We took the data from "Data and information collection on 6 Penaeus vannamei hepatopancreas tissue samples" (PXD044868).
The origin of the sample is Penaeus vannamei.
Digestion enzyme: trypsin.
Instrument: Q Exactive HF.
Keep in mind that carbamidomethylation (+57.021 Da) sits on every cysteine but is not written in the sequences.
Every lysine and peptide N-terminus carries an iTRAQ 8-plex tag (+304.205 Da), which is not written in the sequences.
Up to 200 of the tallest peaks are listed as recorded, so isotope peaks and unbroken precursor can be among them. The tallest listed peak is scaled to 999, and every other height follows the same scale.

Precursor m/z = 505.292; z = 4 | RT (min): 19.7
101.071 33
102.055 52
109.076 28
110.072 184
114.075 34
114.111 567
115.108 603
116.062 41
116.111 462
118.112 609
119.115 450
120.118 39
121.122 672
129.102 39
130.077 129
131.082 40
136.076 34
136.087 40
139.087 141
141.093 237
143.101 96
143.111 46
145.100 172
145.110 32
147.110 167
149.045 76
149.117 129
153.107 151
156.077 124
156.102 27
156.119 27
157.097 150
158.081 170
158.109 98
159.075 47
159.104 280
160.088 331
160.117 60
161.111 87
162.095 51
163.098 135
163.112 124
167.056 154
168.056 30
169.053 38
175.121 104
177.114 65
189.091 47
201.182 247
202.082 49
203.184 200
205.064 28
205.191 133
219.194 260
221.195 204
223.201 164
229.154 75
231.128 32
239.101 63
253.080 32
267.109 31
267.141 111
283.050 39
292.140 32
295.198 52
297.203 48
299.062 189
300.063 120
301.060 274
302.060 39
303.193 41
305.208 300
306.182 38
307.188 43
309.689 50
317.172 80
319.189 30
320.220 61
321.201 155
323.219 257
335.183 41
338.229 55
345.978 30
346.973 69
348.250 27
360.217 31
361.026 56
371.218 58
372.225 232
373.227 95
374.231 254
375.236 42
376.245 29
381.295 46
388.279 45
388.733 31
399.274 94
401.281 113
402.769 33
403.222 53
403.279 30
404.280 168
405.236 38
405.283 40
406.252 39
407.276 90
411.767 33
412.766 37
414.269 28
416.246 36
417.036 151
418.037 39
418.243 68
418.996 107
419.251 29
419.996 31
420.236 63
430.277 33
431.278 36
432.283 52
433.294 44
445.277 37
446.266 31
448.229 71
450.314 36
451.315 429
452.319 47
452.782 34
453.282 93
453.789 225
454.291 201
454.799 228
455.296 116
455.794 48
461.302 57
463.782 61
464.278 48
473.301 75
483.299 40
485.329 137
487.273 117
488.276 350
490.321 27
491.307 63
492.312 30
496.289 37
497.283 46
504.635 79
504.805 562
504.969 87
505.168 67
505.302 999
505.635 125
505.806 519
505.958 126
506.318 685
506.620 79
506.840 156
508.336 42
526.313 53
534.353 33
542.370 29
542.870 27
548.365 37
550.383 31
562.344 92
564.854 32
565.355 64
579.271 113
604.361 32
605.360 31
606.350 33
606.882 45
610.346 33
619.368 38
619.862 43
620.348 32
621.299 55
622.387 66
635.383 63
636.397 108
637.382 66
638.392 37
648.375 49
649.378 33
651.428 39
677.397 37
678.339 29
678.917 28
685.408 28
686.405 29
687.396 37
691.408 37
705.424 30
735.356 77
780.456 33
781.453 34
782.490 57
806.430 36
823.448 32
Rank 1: VSAEDKGTGNK
Estimated confidence: 0.90
Explained intensity: 22%
Neutral mass: 2017.139 Da
Cleavage: one end was not made by the enzyme
Fragment assignments: tag reporter = 121.122 | tag reporter = 118.112 | tag reporter = 115.108 | tag reporter = 114.111 | tag reporter = 116.111 | tag reporter = 119.115 | y1 = 451.315 | b1 = 404.280 | b3 = 562.344 | b2-18 = 473.301 | y3 = 622.387 | y2 = 565.355 | b2 = 491.307 | immonium E = 102.055 | b7^2 = 648.375 | y1 M+1 = 452.319 | y6^2 = 606.882 | b6^2 = 619.862 | b1 M+1 = 405.283 | tag reporter = 120.118 | b5 = 806.430 | a3 = 534.353 | y5 = 780.456 | b2 M+1 = 492.312 | y4-18 = 705.424